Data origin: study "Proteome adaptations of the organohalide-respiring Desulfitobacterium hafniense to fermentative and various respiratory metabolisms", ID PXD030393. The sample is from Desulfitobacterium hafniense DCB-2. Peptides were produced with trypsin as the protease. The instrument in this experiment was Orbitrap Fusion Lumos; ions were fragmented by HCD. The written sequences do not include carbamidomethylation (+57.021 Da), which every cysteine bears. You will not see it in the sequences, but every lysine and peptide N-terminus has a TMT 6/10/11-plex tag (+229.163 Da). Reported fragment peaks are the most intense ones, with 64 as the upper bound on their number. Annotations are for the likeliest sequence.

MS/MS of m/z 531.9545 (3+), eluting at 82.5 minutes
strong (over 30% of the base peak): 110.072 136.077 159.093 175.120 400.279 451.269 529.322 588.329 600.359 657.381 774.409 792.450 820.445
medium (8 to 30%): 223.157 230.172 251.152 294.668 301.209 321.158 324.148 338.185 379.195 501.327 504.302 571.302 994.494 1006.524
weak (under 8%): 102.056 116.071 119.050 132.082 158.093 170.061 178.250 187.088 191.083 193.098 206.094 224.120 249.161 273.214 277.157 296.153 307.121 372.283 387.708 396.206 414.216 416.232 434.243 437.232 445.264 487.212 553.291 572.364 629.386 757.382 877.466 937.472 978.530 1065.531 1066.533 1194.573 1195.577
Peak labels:
175.120: y1
338.185: y2
451.269: y3
588.329: y4
294.668: y4++
774.409: y5
387.708: y5++
937.472: y6
994.494: y7
1065.531: y8
1194.573: y9
301.209: b1
400.279: b2
529.322: b3
600.359: b4
657.381: b5
820.445: b6
1006.524: b7
158.093: y1-NH3
321.158: y2-NH3
434.243: y3-NH3
571.302: y4-NH3
757.382: y5-NH3
379.195: y5-NH3++
273.214: a1
372.283: a2
501.327: a3
572.364: a4
629.386: a5
792.450: a6
978.530: a7
223.157: internal HL-CO
249.161: internal LY-CO
251.152: internal HL
277.157: internal LY
296.153: internal WH-CO
324.148: internal WH
414.216: internal HLY
437.232: internal WHL
487.212: internal YWH
102.056: immonium E
110.072: immonium H
136.077: immonium Y
159.093: immonium W
230.172: intact tag
1066.533: y8 iso1
1195.577: y9 iso1
Shortlist: {"AVEAGYWHLYR": "very strong"}
Modified residues: only the fixed ones; Formula: C73[13C]4H109N18[15N]O18; Calculated monoisotopic mass: 1592.8303 Da; Explained intensity: 94%; Protein's organism: Desulfitobacterium hafniense; Precursor neutral mass: 1592.842 Da; Order not fixed by the main ion series: none